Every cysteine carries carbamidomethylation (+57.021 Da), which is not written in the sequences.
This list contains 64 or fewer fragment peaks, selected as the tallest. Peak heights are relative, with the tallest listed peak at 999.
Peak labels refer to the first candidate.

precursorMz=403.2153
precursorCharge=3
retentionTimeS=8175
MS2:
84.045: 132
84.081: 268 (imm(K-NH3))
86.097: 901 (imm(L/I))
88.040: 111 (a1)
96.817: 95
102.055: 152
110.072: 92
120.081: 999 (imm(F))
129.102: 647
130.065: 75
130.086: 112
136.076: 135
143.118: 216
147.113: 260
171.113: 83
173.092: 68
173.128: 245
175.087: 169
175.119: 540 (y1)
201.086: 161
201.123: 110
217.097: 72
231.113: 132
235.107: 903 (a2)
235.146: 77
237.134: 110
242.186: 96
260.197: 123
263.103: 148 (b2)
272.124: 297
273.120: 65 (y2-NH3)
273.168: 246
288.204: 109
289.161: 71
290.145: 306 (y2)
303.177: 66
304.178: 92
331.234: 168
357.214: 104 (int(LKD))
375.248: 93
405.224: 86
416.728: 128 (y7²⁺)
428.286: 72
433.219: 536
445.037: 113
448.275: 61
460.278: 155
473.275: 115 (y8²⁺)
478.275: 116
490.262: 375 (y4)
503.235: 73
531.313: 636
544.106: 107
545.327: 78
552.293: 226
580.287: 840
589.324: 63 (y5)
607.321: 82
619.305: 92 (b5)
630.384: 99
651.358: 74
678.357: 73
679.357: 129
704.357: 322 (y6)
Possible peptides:
#1 DFLKDVSIDR [99%]
Chemical formula: C53H86N14O18
Theoretical neutral mass: 1206.6245 Da
Matched intensity: 40%
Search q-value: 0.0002

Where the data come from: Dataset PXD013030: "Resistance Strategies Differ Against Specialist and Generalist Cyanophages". Sample details: organism: Synechococcus; treatment: uninfected. Peptides were produced with trypsin as the protease. The peptide ions were fragmented by HCD; the mass spectrometer was Q Exactive.